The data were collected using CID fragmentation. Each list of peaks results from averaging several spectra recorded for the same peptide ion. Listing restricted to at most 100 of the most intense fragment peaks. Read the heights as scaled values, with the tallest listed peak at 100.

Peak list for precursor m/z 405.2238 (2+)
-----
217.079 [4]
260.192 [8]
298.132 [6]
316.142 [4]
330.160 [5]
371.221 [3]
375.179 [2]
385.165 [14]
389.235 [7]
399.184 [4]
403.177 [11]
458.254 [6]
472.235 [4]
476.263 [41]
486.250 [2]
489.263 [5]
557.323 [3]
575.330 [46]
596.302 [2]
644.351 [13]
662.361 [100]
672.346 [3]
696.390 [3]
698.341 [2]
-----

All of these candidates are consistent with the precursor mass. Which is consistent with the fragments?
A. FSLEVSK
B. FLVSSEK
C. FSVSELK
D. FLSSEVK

Option C: FSVSELK. The counts of b and y ions that match are 2 for A, 1 for B, 5 for C and 1 for D.

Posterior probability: 99%
Peak assignments:
* 260.19 = y2 +LK
* 389.24 = y3 +E
* 476.26 = y4 +S
* 575.33 = y5 +V
* 662.36 = y6 +S
* 371.22 = y3-H2O
* 458.25 = y4-H2O
* 557.32 = y5-H2O
* 644.35 = y6-H2O
* 217.08 = internal SE
* 298.13 = internal VSE-H2O
* 316.14 = internal VSE
* 330.16 = internal SEL
* 403.18 = internal SVSE